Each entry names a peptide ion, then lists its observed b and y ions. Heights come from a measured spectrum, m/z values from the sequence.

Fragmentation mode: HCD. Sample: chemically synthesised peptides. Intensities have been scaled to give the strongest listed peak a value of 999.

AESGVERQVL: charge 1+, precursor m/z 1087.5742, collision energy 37
201.087 400 b2
288.119 266 b3
345.140 366 b4
444.209 333 b5
515.330 599 y4
729.353 649 b7
857.411 366 b8
887.495 999 y8

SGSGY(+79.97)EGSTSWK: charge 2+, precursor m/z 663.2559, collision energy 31
145.061 430 b2
147.113 280 y1
232.093 210 b3
289.114 80 b4
333.192 290 y2
420.224 330 y3
521.272 240 y4
532.144 110 b5
547.713 240 y9^2
591.229 629 y10^2
608.304 220 y5
619.740 80 y11^2
661.187 40 b6
665.325 989 y6
794.368 999 y7
1037.398 529 y8
1094.419 759 y9
1181.451 160 y10
1238.473 20 y11

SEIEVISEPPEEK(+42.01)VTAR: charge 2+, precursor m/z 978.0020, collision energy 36
175.119 40 y1
217.082 210 b2
246.156 20 y2
330.166 160 b3
347.204 30 y3
446.272 20 y4
459.209 210 b4
486.261 20 y8^2
534.788 50 y9^2
558.277 70 b5
616.378 70 y5
745.420 70 y6
874.463 20 y7
971.516 80 y8
1068.568 999 y9
1197.611 60 y10
1284.643 260 y11
1397.727 140 y12
1496.796 30 y13